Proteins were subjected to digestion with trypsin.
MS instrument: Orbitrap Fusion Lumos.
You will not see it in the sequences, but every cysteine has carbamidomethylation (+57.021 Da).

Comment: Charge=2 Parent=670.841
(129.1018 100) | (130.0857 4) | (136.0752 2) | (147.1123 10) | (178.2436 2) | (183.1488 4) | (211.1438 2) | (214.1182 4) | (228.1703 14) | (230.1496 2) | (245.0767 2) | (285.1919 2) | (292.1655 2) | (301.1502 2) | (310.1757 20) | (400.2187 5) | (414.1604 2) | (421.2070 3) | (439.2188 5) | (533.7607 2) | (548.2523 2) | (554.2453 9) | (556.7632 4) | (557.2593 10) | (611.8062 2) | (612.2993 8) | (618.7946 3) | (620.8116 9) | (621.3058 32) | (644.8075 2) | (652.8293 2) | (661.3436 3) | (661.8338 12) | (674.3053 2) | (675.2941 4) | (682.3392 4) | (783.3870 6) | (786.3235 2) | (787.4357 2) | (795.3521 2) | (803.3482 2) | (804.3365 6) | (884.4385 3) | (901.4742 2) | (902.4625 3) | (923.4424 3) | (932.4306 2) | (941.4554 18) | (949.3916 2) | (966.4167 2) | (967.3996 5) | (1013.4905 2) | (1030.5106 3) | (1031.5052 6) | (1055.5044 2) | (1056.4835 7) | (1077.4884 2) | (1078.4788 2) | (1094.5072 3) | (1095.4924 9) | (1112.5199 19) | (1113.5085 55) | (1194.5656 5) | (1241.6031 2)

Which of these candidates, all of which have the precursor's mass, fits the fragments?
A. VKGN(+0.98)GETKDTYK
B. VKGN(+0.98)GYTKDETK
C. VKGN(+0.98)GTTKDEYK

Answer: C
Per candidate, the matched b and y ions number 14 for A, 12 for B and 20 for C.

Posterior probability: 99%
Fragment annotation: {"129.1018": "y1-H2O", "130.0857": "y1-NH3", "136.0752": "imm. Y", "147.1123": "y1", "211.1438": "b2-NH3", "228.1703": "b2", "230.1496": "internal TK", "245.0767": "internal DE", "285.1919": "b3", "292.1655": "y2-H2O", "301.1502": "internal KGN(+0.98)", "310.1757": "y2", "400.2187": "b4", "421.2070": "y3-H2O", "439.2188": "y3", "548.2523": "y10-H2O(2+)", "554.2453": "y4", "557.2593": "y10(2+)", "612.2993": "y11-H2O(2+)", "621.3058": "y11(2+)", "661.8338": "p-H2O(2+)", "682.3392": "y5", "783.3870": "y6", "787.4357": "b8", "884.4385": "y7", "902.4625": "b9", "923.4424": "y8-H2O", "941.4554": "y8", "1013.4905": "b10-H2O", "1031.5052": "b10", "1056.4835": "y9", "1095.4924": "y10-H2O", "1113.5085": "y10", "1194.5656": "b11", "1241.6031": "y11"}